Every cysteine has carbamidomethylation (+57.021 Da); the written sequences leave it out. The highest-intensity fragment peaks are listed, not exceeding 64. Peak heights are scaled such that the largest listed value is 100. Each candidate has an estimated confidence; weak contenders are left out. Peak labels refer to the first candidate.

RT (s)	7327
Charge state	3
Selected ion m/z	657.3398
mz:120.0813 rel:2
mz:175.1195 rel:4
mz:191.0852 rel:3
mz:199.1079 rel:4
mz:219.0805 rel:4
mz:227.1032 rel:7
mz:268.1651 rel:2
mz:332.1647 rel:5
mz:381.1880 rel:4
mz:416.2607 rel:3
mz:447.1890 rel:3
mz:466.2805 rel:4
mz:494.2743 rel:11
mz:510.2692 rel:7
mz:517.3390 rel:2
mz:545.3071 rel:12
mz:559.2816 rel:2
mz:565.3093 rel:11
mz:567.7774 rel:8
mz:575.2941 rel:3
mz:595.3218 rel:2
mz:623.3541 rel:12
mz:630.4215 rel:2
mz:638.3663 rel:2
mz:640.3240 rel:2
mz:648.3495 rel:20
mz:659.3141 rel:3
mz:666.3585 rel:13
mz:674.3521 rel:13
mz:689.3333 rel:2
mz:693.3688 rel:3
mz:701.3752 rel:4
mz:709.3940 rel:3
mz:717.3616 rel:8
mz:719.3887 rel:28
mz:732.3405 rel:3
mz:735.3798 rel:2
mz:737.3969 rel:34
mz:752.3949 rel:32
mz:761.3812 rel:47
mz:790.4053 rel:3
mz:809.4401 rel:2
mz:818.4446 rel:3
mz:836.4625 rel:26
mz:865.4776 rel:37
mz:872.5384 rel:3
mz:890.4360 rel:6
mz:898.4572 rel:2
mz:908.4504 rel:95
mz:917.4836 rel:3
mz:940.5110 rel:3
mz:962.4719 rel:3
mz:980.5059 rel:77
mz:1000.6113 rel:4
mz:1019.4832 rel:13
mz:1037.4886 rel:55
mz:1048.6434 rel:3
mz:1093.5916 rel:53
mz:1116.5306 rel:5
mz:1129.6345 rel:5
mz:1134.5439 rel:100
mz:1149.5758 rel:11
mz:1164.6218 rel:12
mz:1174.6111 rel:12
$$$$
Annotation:
175.1195,y1 +R
416.2607,y3 +LQ
545.3071,y4 +E
674.3521,y5 +E
761.3812,y6 +S
908.4504,y7 +F
1037.4886,y8 +E
1134.5439,y9 +P
567.7774,y9++
381.1880,b4
494.2743,b5 +L
565.3093,b6 +A
666.3585,b7 +T
737.3969,b8 +A
836.4625,b9 +V
898.4572,b17++
890.4360,y7-H2O
1019.4832,y8-H2O
1116.5306,y9-H2O
648.3495,b7-H2O
719.3887,b8-H2O
818.4446,b9-H2O
466.2805,a5
638.3663,a7
199.1079,internal PE-CO
227.1032,internal PE
268.1651,internal AVP
120.0813,imm. F
Top candidate: AATHLATAVPEFSEELQR
Confidence in the match: very strong, 99%
PTMs: none
Error: +3.6 ppm
Explained intensity: 61%
Bond coverage: 13 of 17
Observed mass: 1968.998 Da
Stretches of unproven order: A1-H4, L16-Q17
Likely also present: M(ox)ALDIEIATYR (2+, m/z 656.34): b2 219.0805, b3 332.1647, b4 447.1890, y4 510.2692, y5 623.3541, y6 752.3949, y7 865.4776, y8 980.5059, y9 1093.5916, y10 1164.6218

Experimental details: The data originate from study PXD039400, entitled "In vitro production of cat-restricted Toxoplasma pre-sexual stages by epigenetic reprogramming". Species in the dataset: Homo sapiens and Toxoplasma gondii RH. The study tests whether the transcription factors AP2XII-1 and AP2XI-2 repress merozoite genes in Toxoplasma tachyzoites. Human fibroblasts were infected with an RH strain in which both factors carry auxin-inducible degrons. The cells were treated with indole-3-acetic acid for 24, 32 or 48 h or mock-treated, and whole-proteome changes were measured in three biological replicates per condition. Experimental condition: strain: RH AP2XII-1 mAID / AP2XI-2 mAID; material: infected human foreskin fibroblast cells; genotype: AP2XII-1 and AP2XI-2 conditional double knockdown (auxin-inducible degron); treatment: indole-3-acetic acid (AP2 depletion); time: 48 h; medium: DMEM with 10% fetal bovine serum. Proteolysis was carried out with trypsin. MS used: Q Exactive HF.